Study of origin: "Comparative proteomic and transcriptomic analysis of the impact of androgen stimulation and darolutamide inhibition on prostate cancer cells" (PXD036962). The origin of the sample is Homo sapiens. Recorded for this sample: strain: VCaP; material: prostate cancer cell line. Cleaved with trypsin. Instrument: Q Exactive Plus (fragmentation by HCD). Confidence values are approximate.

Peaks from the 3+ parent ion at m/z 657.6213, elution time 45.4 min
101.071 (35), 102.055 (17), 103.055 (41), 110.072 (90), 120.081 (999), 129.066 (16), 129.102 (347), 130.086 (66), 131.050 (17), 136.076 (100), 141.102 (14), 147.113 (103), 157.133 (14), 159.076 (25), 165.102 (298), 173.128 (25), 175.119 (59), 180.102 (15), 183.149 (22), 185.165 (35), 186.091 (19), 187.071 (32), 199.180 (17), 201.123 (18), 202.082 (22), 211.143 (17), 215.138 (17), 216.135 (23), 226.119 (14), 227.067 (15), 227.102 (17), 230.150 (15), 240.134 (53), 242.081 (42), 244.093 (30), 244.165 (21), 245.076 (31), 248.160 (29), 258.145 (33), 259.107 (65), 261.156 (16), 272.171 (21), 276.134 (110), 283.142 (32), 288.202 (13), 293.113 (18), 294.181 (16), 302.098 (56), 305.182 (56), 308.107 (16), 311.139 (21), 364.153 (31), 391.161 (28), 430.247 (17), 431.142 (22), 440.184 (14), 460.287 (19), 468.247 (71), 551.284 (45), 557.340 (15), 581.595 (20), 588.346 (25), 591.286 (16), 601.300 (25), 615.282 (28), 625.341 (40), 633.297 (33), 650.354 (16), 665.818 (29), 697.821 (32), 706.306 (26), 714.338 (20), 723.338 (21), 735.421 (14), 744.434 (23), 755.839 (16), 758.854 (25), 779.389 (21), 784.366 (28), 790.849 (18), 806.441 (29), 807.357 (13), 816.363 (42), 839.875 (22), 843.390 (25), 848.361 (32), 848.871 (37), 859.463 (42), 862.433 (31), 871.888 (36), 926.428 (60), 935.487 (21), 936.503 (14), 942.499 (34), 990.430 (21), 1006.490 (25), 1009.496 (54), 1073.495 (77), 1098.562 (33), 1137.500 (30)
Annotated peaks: 147.113 y1 +K, 248.160 y2 +T, 305.182 y3 +G, 468.247 y4 +Y, 615.282 y5 +M[+15.9949], 714.338 y6 +V, 843.390 y7 +E, 990.430 y8 +M[+15.9949], 1137.500 y9 +F, 633.297 y10^2+ +K, 697.821 y11^2+ +E, 790.849 y13^2+ +AD, 848.361 y14^2+ +D, 276.134 b2 +FQ, 391.161 b3 +D, 129.102 y1-H2O, 130.086 y1-NH3, 230.150 y2-H2O, 551.284 y5-CH4SO, 650.354 y6-CH4SO, 779.389 y7-CH4SO, 926.428 y8-CH4SO, 1073.495 y9-CH4SO, 601.300 y10-CH4SO^2+, 665.818 y11-CH4SO^2+, 758.854 y13-CH4SO^2+, 259.107 b2-NH3, 816.363 b7-H2O, 159.076 internal GT, 187.071 internal DA, 227.067 internal DE-H2O, 240.134 internal EK-H2O, 244.093 internal QD, 245.076 internal DE, 258.145 internal EK, 302.098 internal DAD, 431.142 internal DADE, 101.071 imm Q, 102.055 imm E, 120.081 imm F, 136.076 imm Y
Peptide: FQDADEKFM[+15.9949]EVM[+15.9949]YGTK - firm
PTMs: oxidation on M9 and oxidation on M12 | Elemental formula: C86H127N19O30S2 | Monoisotopic mass: 1969.8438 Da | Mass error: -0.9 ppm | Bonds covered: 13 of 15 | Organism: Homo sapiens | Observed mass: 1969.842 Da